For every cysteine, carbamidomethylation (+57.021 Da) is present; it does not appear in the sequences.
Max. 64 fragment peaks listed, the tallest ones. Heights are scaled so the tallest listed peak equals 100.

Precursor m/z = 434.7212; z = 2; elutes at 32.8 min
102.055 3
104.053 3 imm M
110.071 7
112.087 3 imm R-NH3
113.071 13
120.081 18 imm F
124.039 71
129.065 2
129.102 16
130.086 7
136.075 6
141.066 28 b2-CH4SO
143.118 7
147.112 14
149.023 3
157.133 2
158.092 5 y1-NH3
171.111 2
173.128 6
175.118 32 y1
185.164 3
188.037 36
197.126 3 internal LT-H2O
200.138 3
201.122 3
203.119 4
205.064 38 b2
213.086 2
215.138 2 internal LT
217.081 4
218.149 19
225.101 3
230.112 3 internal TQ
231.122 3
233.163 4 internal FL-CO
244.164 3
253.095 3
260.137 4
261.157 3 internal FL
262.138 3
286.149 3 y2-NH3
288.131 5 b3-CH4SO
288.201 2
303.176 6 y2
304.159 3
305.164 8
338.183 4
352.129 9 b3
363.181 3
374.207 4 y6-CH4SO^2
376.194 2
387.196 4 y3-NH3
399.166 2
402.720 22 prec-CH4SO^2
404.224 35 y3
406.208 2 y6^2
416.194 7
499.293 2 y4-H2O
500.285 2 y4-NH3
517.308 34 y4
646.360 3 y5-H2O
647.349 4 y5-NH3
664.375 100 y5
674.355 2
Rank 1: GM[Oxidation]FLTQR
Estimated probability: 0.99
Competing matches: nothing close
Modified residues: oxidation on M2
Mass error: +0.7 ppm
Bonds covered: 6 of 6
From protein: MOSC domain-containing protein (AXG93_4666s1320, A0A176W3I8)
Protein positions: 43-49
Taxon: Marchantia polymorpha
Neutral mass: 867.428 Da
Order taken from the database: none

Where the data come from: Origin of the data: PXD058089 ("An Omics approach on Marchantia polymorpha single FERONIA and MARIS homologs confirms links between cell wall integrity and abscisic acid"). Species of origin: Marchantia polymorpha. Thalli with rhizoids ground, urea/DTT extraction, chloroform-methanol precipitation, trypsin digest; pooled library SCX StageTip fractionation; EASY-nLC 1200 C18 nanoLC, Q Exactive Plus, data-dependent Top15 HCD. Recorded for this sample: run type: fraction series; material: thallus with rhizoids; pooled conditions: Tak-1, Tak-2, Mpfer-1, Mpmri-1; extract: strong cation exchange fractionation; fraction: SCX fraction 8. Digestion of the proteins employed trypsin. Mass spectrometer Q Exactive Plus, fragmentation HCD.